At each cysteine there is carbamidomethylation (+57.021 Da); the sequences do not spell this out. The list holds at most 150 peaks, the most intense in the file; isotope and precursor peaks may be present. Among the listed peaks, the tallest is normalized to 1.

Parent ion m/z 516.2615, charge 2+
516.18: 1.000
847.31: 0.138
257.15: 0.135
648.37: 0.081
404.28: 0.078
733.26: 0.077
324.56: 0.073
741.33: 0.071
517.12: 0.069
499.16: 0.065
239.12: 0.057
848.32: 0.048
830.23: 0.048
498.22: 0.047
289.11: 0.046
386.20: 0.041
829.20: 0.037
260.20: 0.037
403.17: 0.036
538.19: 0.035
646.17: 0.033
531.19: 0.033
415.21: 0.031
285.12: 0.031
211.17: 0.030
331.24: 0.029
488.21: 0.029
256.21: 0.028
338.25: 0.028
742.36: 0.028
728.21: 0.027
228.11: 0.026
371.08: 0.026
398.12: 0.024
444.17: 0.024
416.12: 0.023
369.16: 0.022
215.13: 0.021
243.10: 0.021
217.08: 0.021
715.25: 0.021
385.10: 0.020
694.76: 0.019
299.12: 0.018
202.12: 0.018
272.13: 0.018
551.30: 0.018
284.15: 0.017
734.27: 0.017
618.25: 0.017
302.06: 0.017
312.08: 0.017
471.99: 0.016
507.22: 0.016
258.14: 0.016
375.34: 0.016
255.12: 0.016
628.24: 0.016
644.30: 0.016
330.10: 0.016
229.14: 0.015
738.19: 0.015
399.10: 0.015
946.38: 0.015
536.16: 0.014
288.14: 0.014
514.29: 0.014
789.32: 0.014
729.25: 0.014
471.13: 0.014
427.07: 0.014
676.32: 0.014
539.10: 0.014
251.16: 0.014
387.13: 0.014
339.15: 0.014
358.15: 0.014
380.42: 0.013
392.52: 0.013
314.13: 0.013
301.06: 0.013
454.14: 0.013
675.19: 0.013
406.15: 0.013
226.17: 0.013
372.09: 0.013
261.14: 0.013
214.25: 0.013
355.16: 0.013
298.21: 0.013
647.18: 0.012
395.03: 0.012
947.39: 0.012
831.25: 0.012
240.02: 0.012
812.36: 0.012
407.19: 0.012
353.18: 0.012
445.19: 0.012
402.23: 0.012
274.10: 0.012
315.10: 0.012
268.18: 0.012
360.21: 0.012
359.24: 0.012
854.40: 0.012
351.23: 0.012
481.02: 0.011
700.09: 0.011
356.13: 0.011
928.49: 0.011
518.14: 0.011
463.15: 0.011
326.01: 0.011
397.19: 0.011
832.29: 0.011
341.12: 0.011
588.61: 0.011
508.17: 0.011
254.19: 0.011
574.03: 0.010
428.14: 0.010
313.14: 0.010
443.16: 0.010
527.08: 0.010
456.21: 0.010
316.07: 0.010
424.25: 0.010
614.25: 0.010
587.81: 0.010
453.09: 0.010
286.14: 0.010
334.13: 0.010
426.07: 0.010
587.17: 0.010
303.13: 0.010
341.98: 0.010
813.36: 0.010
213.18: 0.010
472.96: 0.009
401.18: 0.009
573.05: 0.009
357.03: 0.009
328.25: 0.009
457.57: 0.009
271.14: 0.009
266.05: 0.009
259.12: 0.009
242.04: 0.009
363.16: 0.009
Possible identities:
1. ALNSELFHT 0.95
Molecular formula: C46H70N12O15 | Calculated monoisotopic mass: 1030.5084 Da | From protein: Uncharacterized protein YmaE (ymaE, O31787) | Protein positions: 266-274 | Residues whose order the peaks leave open: A1-L2, E5-L6, H8-T9
Assignments:
- 257.15: y(2)
- 404.28: y(3)
- 646.17: y(5)
- 733.26: y(6)
- 847.31: y(7)
- 299.12: b(3)
- 628.24: b(6)
- 271.14: a(3)
- 507.22: precursor-H2O++
- 647.18: y(5) isotope
- 734.27: y(6) isotope
- 848.32: y(7) isotope

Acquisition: The sample derives from Bacillus subtilis subsp. subtilis NCIB 3610 = ATCC 6051 = DSM 10. Sample details: strain: NCIB 3610; material: pellicle biofilm cells; time: 28 h. Digestion enzyme: trypsin. Ions fragmented via HCD. Expect fragment mass errors of up to 0.5 m/z.